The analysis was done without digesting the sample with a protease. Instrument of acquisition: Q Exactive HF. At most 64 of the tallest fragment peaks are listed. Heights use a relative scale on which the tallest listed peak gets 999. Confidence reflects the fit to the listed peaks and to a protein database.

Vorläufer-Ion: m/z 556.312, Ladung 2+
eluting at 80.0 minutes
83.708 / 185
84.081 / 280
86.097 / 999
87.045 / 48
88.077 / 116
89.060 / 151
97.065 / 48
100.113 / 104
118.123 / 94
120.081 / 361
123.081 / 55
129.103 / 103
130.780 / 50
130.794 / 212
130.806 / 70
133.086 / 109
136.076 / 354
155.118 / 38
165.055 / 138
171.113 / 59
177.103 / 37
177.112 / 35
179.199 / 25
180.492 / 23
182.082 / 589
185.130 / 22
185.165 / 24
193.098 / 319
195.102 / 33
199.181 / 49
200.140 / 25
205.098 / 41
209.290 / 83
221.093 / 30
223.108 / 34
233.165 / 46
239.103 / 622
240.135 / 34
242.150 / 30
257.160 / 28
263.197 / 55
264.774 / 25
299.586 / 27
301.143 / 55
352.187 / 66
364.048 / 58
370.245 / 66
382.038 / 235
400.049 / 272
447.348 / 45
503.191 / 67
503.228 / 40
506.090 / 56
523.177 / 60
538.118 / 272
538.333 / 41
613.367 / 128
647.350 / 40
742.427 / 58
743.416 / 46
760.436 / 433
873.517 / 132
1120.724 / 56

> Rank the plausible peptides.
KQISVGFIGY - 99%

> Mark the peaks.
84.081 → imm K-NH3
86.097 → imm L/I
120.081 → imm F
136.076 → imm Y
171.113 → int. IG
177.103 → int. GF-CO
182.082 → y1
205.098 → int. GF
221.093 → y2-H2O
239.103 → y2
240.135 → b2-NH3
242.150 → int. QI
257.160 → b2
352.187 → y3
370.245 → b3
538.333 → b5-H2O
613.367 → b6
742.427 → b7-H2O
743.416 → b7-NH3
760.436 → b7
873.517 → b8